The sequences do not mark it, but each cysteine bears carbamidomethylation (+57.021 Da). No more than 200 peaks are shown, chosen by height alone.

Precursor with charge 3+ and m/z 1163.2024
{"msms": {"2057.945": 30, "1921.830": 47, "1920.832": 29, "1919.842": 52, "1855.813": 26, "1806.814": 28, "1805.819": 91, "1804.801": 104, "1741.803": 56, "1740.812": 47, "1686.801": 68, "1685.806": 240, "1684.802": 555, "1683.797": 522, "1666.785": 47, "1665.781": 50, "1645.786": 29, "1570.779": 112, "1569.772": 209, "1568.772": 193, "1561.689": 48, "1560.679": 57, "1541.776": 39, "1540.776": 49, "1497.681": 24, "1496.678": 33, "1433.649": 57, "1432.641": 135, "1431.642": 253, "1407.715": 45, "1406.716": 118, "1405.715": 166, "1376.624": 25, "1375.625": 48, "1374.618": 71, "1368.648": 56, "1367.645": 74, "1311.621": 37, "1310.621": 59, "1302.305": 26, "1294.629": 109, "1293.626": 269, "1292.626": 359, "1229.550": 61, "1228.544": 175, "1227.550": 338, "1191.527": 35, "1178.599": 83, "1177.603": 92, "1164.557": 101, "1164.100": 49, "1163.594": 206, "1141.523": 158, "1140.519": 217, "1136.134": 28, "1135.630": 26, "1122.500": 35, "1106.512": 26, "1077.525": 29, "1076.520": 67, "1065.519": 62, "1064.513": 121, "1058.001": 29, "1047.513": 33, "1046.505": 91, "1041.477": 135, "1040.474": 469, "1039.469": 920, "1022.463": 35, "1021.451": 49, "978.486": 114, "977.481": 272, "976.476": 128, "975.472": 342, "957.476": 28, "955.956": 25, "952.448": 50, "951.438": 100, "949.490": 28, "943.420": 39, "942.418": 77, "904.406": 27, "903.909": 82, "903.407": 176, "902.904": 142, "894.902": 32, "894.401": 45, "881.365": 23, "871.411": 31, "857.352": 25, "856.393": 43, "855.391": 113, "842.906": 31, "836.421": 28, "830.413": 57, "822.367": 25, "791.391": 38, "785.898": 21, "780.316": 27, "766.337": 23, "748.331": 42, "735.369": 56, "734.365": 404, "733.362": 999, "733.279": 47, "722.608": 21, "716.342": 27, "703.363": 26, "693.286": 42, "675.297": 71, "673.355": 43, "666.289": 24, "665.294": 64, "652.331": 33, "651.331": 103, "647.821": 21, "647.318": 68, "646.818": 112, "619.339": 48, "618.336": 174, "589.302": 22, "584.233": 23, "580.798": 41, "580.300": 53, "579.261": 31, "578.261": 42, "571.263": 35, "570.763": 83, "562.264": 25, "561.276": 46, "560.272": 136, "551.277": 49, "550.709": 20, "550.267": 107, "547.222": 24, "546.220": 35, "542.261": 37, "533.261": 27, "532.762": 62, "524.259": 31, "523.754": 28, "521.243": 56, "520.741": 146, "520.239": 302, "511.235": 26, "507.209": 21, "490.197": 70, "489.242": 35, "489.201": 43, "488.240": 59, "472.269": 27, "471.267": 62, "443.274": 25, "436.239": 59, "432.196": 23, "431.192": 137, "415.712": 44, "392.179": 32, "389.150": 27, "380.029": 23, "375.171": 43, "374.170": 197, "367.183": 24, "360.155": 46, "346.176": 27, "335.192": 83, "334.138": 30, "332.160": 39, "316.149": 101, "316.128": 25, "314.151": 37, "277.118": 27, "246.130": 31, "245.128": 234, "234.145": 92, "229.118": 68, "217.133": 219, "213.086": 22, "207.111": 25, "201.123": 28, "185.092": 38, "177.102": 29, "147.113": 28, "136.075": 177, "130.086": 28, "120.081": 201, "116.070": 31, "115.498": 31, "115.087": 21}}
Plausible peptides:
- RTNVFDPFSLDLYDPFEGFSTPSGM(ox)TNTTSK, probability 99%
Modified residues: oxidation on M25
Calculated monoisotopic mass: 3486.5926 Da
Precursor mass error: -2.1 ppm
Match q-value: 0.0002
Protein match: (rape) hypothetical protein (DARMORV10_C03P70550.1, A0A816IQ34)
Location: 12-42
Observed mass: 3486.585 Da
Interpreted peaks: 120.081: imm. F | 130.086: y1-NH3 | 136.075: imm. Y | 147.113: y1 | 185.092: internal PS | 201.123: internal SL | 213.086: internal DP | 217.133: internal PF-CO | 229.118: internal LD | 234.145: y2 | 245.128: internal PF | 246.130: internal PF iso1 | 277.118: internal FE | 314.151: internal PFS-H2O | 316.128: internal FEG-H2O | 316.149: internal SLD | 332.160: internal PFS | 334.138: internal FEG | 335.192: y3 | 360.155: internal FDP | 367.183: b6++ | 374.170: internal PFE | 375.171: internal PFE iso1 | 389.150: internal PSGM(ox) | 392.179: internal DLY | 415.712: b7++ | 431.192: internal PFEG | 432.196: internal PFEG iso1 | 436.239: y4 | 443.274: a4 | 471.267: b4 | 472.269: b4 iso1 | 488.240: y10-CH4SO++ | 489.201: internal DPFE | 490.197: internal PSGM(ox)T | 507.209: internal DLYD | 511.235: y10-H2O++ | 520.239: y10++ | 520.741: y10++ iso1 | 521.243: y10++ iso2 | 523.754: b9-H2O++ | 524.259: b9-H2O++ iso1 | 532.762: b9++ | 533.261: b9++ iso1 | 560.272: internal PFSLD | 561.276: internal PFSLD iso1 | 570.763: y11++ | 571.263: y11++ iso1 | 578.261: internal PFEGF | 579.261: internal PFEGF iso1 | 580.300: b10-H2O++ | 580.798: b10-H2O++ iso1 | 589.302: b10++ | 618.336: b5 | 619.339: b5 iso1 | 646.818: b11++ | 647.318: b11++ iso1 | 647.821: b11++ iso2 | 651.331: y6 | 652.331: y6 iso1 | 665.294: internal PFEGFS | 673.355: internal PFSLDL | 703.363: b12++ | 716.342: b6-NH3 | 733.362: b6 | 734.365: y7-CH4SO | 735.369: y7-CH4SO iso1 | 791.391: y8-CH4SO | 830.413: b7 | 855.391: y8 | 856.393: y8 iso1 | 902.904: y17++ | 903.407: y17++ iso1 | 903.909: y17++ iso2 | 904.406: y17++ iso3 | 942.418: y9 | 943.420: y9 iso1 | 949.490: a8 | 955.956: b16-NH3++ | 975.472: y10-CH4SO | 976.476: y10-CH4SO iso1 | 977.481: b8 | 978.486: b8 iso1 | 1021.451: y10-H2O | 1022.463: y10-H2O iso1 | 1039.469: y10 | 1040.474: y10 iso1 | 1041.477: y10 iso2 | 1046.505: b9-H2O | 1047.513: b9-H2O iso1 | 1064.513: b9 | 1065.519: b9 iso1 | 1076.520: y11-CH4SO | 1077.525: y11-CH4SO iso1 | 1122.500: y11-H2O | 1140.519: y11 | 1141.523: y11 iso1 | 1177.603: b10 | 1178.599: b10 iso1 | 1227.550: y12 | 1228.544: y12 iso1 | 1229.550: y12 iso2 | 1292.626: b11 | 1293.626: b11 iso1 | 1294.629: b11 iso2 | 1310.621: y13-CH4SO | 1311.621: y13-CH4SO iso1 | 1367.645: y14-CH4SO | 1368.648: y14-CH4SO iso1 | 1374.618: y13 | 1375.625: y13 iso1 | 1376.624: y13 iso2 | 1405.715: b12 | 1406.716: b12 iso1 | 1407.715: b12 iso2 | 1431.642: y14 | 1432.641: y14 iso1 | 1433.649: y14 iso2 | 1496.678: y15-CH4SO | 1497.681: y15-CH4SO iso1 | 1540.776: a13 | 1541.776: a13 iso1 | 1560.679: y15 | 1561.689: y15 iso1 | 1568.772: b13 | 1569.772: b13 iso1 | 1570.779: b13 iso2 | 1665.781: b14-H2O | 1666.785: b14-H2O iso1 | 1683.797: b14 | 1684.802: b14 iso1 | 1685.806: b14 iso2 | 1686.801: b14 iso3 | 1740.812: y17-CH4SO | 1741.803: y17-CH4SO iso1 | 1804.801: y17 | 1805.819: y17 iso1 | 1806.814: y17 iso2 | 1919.842: y18 | 1920.832: y18 iso1 | 1921.830: y18 iso2

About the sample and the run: Sample conditions: organism: Brassica napus; material: rapeseed protein isolate; extract: alkaline extraction, acid precipitation, soluble at pH 7.2, ultrafiltration 3 kDa. The enzyme used for digestion was trypsin. MS2 spectra: HCD, acquired on Orbitrap Exploris 480.